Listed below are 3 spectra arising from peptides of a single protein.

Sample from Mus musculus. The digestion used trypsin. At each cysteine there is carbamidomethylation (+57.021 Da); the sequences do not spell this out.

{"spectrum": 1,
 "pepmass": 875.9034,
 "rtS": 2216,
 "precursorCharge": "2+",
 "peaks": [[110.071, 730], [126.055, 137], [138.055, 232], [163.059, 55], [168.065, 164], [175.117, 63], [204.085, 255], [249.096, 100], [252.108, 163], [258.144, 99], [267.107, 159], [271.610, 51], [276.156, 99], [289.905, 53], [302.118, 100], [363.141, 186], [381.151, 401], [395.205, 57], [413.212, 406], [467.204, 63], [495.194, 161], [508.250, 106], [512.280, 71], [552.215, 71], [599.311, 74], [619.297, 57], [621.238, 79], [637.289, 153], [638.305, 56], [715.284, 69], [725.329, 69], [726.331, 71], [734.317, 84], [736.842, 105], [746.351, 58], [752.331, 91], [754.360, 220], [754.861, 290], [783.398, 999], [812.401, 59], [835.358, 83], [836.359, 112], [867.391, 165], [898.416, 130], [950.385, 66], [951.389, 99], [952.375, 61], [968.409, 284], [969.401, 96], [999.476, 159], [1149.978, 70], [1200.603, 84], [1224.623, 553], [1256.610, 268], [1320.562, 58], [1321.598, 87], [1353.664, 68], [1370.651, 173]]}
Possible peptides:
#1 DQHNGSLTDPSSVHEK (99%)
Peak annotations: 110.071: H immonium, 249.096: int(HE-H2O), 252.108: int(HN), 258.144: y2-H2O, 267.107: int(HE), 276.156: y2, 363.141: b3-H2O, 381.151: b3, 395.205: y3-H2O, 413.212: y3, 495.194: b4, 508.250: int(PSSVH), 512.280: y4, 552.215: b5, 599.311: y5, 621.238: b6-H2O, 637.289: int(PSSVHE), 734.317: b7-H2O, 752.331: b7, 754.360: y14++, 754.861: y14++ 13C, 783.398: y7, 836.359: b8-NH3, 867.391: precursor-NH3++, 968.409: b9, 999.476: y9, 1256.610: y12, 1370.651: y13

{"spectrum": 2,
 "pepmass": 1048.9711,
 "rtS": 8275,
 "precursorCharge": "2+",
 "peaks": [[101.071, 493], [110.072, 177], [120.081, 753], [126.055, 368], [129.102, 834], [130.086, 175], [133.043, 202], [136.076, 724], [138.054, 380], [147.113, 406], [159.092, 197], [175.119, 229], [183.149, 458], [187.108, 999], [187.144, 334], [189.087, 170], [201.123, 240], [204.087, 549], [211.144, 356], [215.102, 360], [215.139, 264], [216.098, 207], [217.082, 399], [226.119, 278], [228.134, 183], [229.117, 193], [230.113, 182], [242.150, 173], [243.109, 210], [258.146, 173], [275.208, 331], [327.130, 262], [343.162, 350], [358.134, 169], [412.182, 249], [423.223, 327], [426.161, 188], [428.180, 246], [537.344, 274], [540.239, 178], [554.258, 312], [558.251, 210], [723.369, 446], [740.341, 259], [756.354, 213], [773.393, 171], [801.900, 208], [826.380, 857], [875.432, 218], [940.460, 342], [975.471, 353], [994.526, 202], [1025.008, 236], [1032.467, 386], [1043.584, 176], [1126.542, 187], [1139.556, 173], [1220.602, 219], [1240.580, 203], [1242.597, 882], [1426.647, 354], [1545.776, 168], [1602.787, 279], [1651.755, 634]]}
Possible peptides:
#1 SEAGTPQGENWLSWMFEK (99%)
Peak annotations: 101.071: Q immonium, 120.081: F immonium, 129.102: y1-H2O, 130.086: y1-NH3, 147.113: y1, 159.092: W immonium, 189.087: a2, 217.082: b2, 230.113: int(AGT), 258.146: y2-H2O, 327.130: b4-H2O, 412.182: int(PQGE), 423.223: y3, 428.180: b5-H2O, 554.258: y4, 740.341: y5, 826.380: y13++, 940.460: y7, 1126.542: y8, 1240.580: y9, 1426.647: y11, 1651.755: y13

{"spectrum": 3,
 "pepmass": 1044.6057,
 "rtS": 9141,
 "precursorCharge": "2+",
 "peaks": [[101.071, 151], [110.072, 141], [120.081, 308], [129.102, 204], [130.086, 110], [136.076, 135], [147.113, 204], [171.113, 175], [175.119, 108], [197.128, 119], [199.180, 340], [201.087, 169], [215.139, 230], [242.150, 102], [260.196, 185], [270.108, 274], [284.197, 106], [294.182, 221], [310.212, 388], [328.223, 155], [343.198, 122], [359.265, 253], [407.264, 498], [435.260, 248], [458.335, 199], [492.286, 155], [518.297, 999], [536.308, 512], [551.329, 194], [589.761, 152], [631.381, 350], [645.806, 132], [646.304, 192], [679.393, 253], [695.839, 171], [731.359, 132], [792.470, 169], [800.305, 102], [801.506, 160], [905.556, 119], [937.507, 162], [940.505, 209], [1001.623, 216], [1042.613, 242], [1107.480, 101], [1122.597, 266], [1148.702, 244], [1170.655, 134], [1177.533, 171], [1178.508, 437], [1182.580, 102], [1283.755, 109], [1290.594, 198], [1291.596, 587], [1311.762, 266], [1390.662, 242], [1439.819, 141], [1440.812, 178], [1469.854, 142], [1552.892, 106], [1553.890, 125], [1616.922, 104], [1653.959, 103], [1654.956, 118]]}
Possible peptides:
#1 (pyro)-QPLITLQYFSLETLVVLK (99%)
Peak annotations: 101.071: Q immonium, 120.081: F immonium, 129.102: y1-H2O, 130.086: y1-NH3, 136.076: Y immonium, 147.113: y1, 260.196: y2, 294.182: a3, 310.212: int(LIT-H2O), 328.223: int(LIT), 343.198: int(TLQ), 359.265: y3, 407.264: a4, 435.260: b4, 458.335: y4, 518.297: b5-H2O, 536.308: b5, 631.381: b6-H2O, 801.506: y7, 940.505: b8, 1001.623: y9, 1148.702: y10, 1311.762: y11, 1439.819: y12, 1440.812: y12 13C, 1552.892: y13, 1553.890: y13 13C, 1653.959: y14, 1654.956: y14 13C

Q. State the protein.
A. Vacuole membrane protein 1 (Vmp1, Q99KU0).

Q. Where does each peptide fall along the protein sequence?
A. DQHNGSLTDPSSVHEK (18-33), QPLITLQYFSLETLVVLK (49-66), SEAGTPQGENWLSWMFEK (353-370).

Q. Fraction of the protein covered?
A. The peptides include 52 of the 406 residues of the protein (13%).